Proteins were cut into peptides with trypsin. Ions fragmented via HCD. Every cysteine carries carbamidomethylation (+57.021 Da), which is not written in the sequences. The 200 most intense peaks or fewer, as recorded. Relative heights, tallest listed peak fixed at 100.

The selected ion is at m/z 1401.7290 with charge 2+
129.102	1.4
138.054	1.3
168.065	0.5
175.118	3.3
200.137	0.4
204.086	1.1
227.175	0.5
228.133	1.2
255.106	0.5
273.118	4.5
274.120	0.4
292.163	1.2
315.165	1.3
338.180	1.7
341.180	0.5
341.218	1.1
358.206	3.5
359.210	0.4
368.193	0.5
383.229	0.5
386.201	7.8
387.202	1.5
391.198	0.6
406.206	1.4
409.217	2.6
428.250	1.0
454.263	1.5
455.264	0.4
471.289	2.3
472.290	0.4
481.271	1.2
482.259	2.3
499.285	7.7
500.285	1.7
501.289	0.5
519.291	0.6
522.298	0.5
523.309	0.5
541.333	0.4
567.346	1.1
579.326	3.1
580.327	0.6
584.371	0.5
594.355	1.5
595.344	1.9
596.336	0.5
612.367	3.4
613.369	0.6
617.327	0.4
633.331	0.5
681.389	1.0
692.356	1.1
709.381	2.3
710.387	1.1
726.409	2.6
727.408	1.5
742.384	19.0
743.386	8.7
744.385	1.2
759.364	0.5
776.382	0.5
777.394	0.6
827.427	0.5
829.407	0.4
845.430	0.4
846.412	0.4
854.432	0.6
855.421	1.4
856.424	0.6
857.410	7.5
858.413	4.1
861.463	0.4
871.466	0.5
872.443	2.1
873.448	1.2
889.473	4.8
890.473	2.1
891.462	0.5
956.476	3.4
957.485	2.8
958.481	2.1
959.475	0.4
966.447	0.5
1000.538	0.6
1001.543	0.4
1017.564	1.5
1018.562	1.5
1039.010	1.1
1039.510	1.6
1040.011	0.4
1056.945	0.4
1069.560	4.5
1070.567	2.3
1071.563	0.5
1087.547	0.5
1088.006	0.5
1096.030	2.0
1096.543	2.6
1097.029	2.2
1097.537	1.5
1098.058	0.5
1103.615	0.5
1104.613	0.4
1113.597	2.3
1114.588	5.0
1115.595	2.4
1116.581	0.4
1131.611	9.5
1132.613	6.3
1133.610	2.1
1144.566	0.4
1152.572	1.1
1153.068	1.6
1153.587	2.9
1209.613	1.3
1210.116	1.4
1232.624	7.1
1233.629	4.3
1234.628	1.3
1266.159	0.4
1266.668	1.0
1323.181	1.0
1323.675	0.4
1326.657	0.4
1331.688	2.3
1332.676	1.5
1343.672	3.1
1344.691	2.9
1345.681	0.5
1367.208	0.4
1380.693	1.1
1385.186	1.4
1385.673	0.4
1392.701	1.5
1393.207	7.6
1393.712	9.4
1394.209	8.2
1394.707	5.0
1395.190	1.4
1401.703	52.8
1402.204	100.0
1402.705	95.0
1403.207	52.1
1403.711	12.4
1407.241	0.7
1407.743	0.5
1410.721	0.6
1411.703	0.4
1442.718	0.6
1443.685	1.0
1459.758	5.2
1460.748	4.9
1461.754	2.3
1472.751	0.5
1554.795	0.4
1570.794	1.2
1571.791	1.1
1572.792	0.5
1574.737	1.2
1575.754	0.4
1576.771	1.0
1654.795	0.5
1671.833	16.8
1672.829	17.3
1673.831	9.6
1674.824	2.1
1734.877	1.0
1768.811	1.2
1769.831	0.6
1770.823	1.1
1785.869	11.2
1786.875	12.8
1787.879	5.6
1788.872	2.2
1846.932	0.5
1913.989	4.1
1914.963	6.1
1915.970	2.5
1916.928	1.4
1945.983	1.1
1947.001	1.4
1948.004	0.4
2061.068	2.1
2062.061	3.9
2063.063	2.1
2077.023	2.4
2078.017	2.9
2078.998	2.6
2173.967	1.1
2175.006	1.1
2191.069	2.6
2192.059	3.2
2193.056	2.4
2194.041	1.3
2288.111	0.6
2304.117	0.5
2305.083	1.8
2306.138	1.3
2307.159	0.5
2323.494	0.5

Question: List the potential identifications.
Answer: ASNLLLNYKNPDQVYLVDYGLAYR
P(correct): 99%

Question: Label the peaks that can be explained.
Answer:
| m/z | ion |
|---|---|
| 742.384 | y6 |
| 1672.829 | y14 13C |
| 1671.833 | y14 |
| 1786.875 | y15 13C |
| 1785.869 | y15 |
| 1673.831 | y14 13C2 |
| 1131.611 | b10 |
| 1393.712 | p-NH3^2 13C |
| 743.386 | y6 13C |
| 1394.209 | p-NH3^2 13C2 |
| 386.201 | b4 |
| 499.285 | b5 |
| 1393.207 | p-NH3^2 |
| 857.410 | y7 |
| 1232.624 | y10 |
| 1132.613 | b10 13C |
| 1787.879 | y15 13C2 |
| 1459.758 | y12 |
| 1394.707 | p-NH3^2 13C3 |
| 1114.588 | b10-NH3 |
| 889.473 | b8 |
| 273.118 | b3 |
| 1069.560 | y9 |
| 1233.629 | y10 13C |
| 858.413 | y7 13C |
| 2062.061 | b18 13C |
| 358.206 | a4 |
| 956.476 | y8 |
| 612.367 | b6 |
| 175.118 | y1 |
| 2192.059 | y18 13C |
| 1343.672 | b12 |
| 579.326 | y5 |
| 2078.017 | y17 13C |
| 957.485 | y8 13C |
| 726.409 | b7 |
| 2191.069 | y18 |
| 409.217 | y3 |
| 2077.023 | y17 |
| 2193.056 | y18 13C2 |
| 1115.595 | b10-NH3 13C |
| 1070.567 | y9 13C |
| 482.259 | b5-NH3 |
| 1113.597 | b10-H2O |
| 471.289 | a5 |
| 709.381 | b7-NH3 |
| 1331.688 | y11 |
| 1788.872 | y15 13C3 |
| 1133.610 | b10 13C2 |
| 890.473 | b8 13C |
| 1674.824 | y14 13C3 |
| 872.443 | b8-NH3 |
| 958.481 | y8 13C2 |
| 2063.063 | b18 13C2 |
| 2061.068 | b18 |
| 1096.030 | y18^2 |
| 595.344 | b6-NH3 |
| 500.285 | b5 13C |
| 338.180 | y2 |
| 1153.068 | y19^2 13C |
| 1039.510 | y17^2 13C |
| 1017.564 | b9 |
| 1018.562 | b9 13C |
| 594.355 | b6-H2O |
| 1392.701 | p-H2O^2 |
| 387.202 | b4 13C |
| 727.408 | b7 13C |
| 406.206 | internal NYK |
| 1234.628 | y10 13C2 |
| 315.165 | internal SNL |
| 292.163 | internal YK |
| 228.133 | internal NL |
| 481.271 | b5-H2O |
| 1570.794 | b14 |
| 873.448 | b8-NH3 13C |
| 744.385 | y6 13C2 |
| 1571.791 | b14 13C |
| 710.387 | b7-NH3 13C |
| 1039.010 | y17^2 |
| 1152.572 | y19^2 |
| 341.218 | internal NLL |
| 428.250 | internal SNLL |
| 1442.718 | y12-NH3 |
| 519.291 | internal LNYK |
| 777.394 | b14-NH3^2 |
| 580.327 | y5 13C |
| 613.369 | b6 13C |
| 1000.538 | b9-NH3 |
| 391.198 | internal LNY |
| 368.193 | b4-H2O |
| 255.106 | b3-H2O |
| 522.298 | y4 |
| 1654.795 | y14-NH3 |
| 227.175 | internal LL |
| 871.466 | b8-H2O |
| 1071.563 | y9 13C2 |
| 501.289 | b5 13C2 |
| 1572.792 | b14 13C2 |
| 584.371 | a6 |
| 1103.615 | a10 |
| 1001.543 | b9-NH3 13C |
| 1326.657 | b12-NH3 |
| 274.120 | b3 13C |
| 472.290 | a5 13C |
| 1040.011 | y17^2 13C2 |
| 1104.613 | a10 13C |
| 200.137 | internal NL-CO |
| 359.210 | a4 13C |

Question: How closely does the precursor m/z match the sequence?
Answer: Since the calculated m/z is 1401.7267, the error works out to +1.6 ppm.

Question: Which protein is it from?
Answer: Serine/threonine-protein kinase VRK1 (VRK1, Q99986), residues 180 to 203.

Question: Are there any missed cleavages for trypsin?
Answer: Missed sites: 1, after K9.